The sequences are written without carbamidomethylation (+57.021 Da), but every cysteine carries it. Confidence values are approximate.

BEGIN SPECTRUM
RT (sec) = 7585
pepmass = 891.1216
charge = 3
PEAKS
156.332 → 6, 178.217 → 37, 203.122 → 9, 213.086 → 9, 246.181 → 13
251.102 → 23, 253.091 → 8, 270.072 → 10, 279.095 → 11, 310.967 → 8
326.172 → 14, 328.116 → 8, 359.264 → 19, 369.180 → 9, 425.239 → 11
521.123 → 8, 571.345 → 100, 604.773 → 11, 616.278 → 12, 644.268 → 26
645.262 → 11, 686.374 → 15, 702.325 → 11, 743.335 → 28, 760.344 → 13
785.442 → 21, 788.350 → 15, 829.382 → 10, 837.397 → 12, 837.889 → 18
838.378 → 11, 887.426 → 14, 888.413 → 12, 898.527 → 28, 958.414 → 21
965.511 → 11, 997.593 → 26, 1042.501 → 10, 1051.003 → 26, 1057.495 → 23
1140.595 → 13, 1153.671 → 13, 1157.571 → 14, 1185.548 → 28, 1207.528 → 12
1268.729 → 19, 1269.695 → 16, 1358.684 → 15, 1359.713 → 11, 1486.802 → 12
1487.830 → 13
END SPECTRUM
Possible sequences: unknown
Neutral mass: 2670.343 Da

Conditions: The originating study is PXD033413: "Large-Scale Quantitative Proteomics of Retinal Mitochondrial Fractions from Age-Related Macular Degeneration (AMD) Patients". This sample is of Homo sapiens origin. Experimental condition: material: retinal pigment epithelium, organelle-enriched fraction; clinical group: early AMD (Minnesota Grading System stage 2). The protease used was trypsin. Instrument for these spectra: Orbitrap Fusion Lumos.